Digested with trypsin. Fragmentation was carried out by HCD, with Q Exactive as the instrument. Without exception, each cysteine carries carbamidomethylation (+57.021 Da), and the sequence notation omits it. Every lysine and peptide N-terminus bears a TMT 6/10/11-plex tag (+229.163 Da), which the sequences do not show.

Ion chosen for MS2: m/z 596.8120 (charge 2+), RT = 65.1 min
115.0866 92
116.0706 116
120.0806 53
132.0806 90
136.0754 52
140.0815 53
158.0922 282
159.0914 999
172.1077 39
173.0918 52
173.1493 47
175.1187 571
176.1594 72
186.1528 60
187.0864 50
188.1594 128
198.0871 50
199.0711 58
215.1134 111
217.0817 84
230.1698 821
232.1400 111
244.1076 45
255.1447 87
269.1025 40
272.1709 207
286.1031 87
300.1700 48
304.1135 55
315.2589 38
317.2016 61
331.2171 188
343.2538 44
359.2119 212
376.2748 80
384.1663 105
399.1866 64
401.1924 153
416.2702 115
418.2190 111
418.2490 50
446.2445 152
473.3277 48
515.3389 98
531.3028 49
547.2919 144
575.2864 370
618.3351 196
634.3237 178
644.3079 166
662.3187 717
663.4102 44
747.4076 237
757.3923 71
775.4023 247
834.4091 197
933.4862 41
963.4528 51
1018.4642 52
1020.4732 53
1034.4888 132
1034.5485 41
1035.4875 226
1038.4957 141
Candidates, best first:
* ESESLWGR, probability 0.99
PTMs: only the fixed ones
Mass error: +0.6 ppm
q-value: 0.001
Precursor neutral mass: 1191.609 Da
Peak labels:
159.0914	immonium W
230.1698	intact tag
662.3187	b4
175.1187	y1
575.2864	b3
158.0922	y1-NH3
775.4023	b5
747.4076	a5
359.2119	b1
834.4091	y7
618.3351	y5
331.2171	a1
634.3237	a4
644.3079	b4-H2O
401.1924	y3-NH3
446.2445	b2
547.2919	a3
418.2190	y3
215.1134	y2-NH3
232.1400	y2
286.1031	SES-H2O internal
217.0817	SE internal
757.3923	b5-H2O
199.0711	SE-H2O internal
304.1135	SES internal
418.2490	a2
531.3028	y4
300.1700	LW internal
244.1076	WG internal